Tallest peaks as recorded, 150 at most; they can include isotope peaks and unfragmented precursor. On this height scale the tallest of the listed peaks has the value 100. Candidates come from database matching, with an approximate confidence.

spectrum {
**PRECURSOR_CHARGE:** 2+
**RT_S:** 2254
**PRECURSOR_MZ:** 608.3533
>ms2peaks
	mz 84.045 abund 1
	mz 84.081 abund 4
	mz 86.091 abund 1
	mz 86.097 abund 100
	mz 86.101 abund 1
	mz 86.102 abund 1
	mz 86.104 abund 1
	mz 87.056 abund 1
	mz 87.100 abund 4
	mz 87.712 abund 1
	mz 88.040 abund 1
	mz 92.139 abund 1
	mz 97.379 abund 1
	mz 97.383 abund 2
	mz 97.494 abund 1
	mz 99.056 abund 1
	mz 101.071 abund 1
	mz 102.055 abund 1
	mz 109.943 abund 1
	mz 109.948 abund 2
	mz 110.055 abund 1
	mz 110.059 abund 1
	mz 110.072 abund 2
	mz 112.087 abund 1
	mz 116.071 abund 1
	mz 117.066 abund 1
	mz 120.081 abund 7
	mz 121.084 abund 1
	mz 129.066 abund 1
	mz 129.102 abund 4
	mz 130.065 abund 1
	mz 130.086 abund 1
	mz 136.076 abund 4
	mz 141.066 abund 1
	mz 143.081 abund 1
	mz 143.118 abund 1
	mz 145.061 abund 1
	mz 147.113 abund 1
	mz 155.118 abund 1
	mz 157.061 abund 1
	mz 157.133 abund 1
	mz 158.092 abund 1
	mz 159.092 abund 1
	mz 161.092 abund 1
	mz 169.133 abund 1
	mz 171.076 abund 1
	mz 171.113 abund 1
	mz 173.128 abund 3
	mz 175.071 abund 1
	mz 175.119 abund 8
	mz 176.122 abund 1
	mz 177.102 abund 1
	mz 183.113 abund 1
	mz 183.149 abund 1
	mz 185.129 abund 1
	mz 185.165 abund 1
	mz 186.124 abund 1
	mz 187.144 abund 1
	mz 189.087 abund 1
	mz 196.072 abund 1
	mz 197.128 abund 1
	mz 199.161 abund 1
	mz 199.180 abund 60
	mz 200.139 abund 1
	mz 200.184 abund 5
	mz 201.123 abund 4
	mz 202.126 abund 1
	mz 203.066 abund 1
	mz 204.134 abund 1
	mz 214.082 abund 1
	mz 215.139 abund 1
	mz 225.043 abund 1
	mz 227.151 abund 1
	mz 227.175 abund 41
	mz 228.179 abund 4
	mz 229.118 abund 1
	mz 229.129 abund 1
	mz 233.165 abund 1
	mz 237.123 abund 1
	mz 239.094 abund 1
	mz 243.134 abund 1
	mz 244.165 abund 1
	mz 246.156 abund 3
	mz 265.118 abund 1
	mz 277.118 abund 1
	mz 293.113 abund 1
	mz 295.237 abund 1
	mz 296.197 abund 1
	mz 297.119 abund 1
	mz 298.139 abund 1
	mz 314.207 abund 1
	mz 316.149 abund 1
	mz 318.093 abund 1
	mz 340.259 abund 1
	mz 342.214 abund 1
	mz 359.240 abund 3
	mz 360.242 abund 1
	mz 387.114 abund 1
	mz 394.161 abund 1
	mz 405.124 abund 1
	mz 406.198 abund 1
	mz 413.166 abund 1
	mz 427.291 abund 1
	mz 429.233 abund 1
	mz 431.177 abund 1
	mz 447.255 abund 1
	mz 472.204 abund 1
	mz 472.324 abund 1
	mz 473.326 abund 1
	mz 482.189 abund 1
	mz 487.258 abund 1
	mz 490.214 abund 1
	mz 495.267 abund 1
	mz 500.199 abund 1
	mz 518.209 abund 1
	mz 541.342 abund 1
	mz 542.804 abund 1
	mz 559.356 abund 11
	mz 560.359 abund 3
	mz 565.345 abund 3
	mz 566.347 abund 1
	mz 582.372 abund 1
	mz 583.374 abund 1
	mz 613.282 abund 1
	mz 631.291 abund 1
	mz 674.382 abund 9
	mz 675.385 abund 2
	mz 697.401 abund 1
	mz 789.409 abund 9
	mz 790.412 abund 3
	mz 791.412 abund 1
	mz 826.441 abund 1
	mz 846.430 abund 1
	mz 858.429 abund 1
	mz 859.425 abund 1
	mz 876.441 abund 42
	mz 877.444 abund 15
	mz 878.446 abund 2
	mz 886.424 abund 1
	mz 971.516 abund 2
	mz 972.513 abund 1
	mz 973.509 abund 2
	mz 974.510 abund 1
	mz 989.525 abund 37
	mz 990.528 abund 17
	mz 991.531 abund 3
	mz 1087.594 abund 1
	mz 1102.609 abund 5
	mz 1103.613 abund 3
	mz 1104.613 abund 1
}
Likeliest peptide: ILISDDSILAR
Est. probability: 99%
Formula: C53H94N14O18; Error: +4.1 ppm; Explained intensity: 83%; Backbone bonds with an ion: 10 of 10; Protein match: Stage 0 sporulation protein A homolog (cheY_1, C7GDG4)
Annotated peaks: imm. L/I = 86.097 | a2 = 199.180 | y8 = 876.441 | b2 = 227.175 | y9 = 989.525 | y9 M+1 = 990.528 | y8 M+1 = 877.444 | y5 = 559.356 | y7 = 789.409 | y6 = 674.382 | y1 = 175.119 | a2 M+1 = 200.184 | y10 = 1102.609 | int. IS = 201.123 | b2 M+1 = 228.179 | y7 M+1 = 790.412 | int. IS-CO = 173.128 | y9 M+2 = 991.531 | y5 M+1 = 560.359 | y2 = 246.156 | y10 M+1 = 1103.613 | y3 = 359.240 | y6 M+1 = 675.385 | y8 M+2 = 878.446 | y9-H2O = 971.516 | y4 = 472.324 | y8-H2O = 858.429 | y3-NH3 = 342.214 | int. ISD = 316.149 | int. SDD = 318.093 | b3 = 340.259 | y1-NH3 = 158.092 | int. LIS = 314.207 | int. SDDS = 405.124 | int. SD = 203.066 | y2-NH3 = 229.129 | int. ISD-H2O = 298.139 | y9-H2O M+1 = 972.513 | int. ISDD = 431.177 | int. LIS-H2O = 296.197 | int. LISD = 429.233 | imm. R-NH3 = 112.087 | y8-H2O M+1 = 859.425 | int. LA = 185.129 | int. IS-H2O = 183.113 | int. LA-CO = 157.133 | y9++ = 495.267 | imm. D = 88.040 | y7 M+2 = 791.412 | b4 = 427.291 | y4 M+1 = 473.326 | y3 M+1 = 360.242 | y1 M+1 = 176.122 | int. IS M+1 = 202.126 | y5-H2O = 541.342 | int. SD-CO = 175.071 | y10-H2O++ = 542.804 | y10 M+2 = 1104.613

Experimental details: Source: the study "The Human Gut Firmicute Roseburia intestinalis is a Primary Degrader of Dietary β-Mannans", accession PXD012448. Source species: Roseburia intestinalis L1-82. Conditions of this sample: strain: L1-82; genome: PRJNA30005; medium: YCFA with 0.5% glucose; time: mid-exponential phase. Cleavage enzyme: trypsin. The instrument was Q Exactive, and the fragmentation method was HCD.